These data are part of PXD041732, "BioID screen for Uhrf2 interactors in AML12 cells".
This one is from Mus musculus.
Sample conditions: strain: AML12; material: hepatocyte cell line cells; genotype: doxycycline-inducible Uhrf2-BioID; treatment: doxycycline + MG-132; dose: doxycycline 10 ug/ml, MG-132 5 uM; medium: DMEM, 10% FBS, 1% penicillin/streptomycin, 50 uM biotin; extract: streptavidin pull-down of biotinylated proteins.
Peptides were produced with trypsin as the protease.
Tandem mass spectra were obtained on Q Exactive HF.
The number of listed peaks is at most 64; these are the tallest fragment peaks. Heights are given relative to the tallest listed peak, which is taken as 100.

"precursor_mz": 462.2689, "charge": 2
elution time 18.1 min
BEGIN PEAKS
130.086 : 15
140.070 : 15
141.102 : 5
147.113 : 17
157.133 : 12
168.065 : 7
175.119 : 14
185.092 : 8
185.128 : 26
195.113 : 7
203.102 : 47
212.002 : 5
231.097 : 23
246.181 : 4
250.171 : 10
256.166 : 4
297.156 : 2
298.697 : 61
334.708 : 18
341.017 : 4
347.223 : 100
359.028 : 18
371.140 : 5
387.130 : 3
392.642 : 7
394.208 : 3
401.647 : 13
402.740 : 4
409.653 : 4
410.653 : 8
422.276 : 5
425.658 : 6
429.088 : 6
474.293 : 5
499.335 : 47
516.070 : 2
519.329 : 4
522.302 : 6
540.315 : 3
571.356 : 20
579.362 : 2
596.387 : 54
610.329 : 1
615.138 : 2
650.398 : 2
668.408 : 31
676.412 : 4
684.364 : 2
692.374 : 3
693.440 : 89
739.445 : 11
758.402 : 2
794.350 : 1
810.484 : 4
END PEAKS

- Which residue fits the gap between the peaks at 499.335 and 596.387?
  Observed 97.052, residue mass 97.053, matched to proline (P).

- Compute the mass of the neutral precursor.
  The value is 922.523 Da, the product of (m/z − 1.00728) and 2.

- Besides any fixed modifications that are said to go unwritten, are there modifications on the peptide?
  No modifications to list.

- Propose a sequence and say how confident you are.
  TEPPPVKR [fairly confident]

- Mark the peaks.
  y1 (175.119); int. PP (195.113); a2 (203.102); b2 (231.097); y4(2+) (250.171); y5(2+) (298.697); y6(2+) (347.223); y7-H2O(2+) (402.740); int. PPVK (422.276); y4 (499.335); int. PPPVK (519.329); y5-NH3 (579.362); y5 (596.387); y6-NH3 (676.412); y6 (693.440)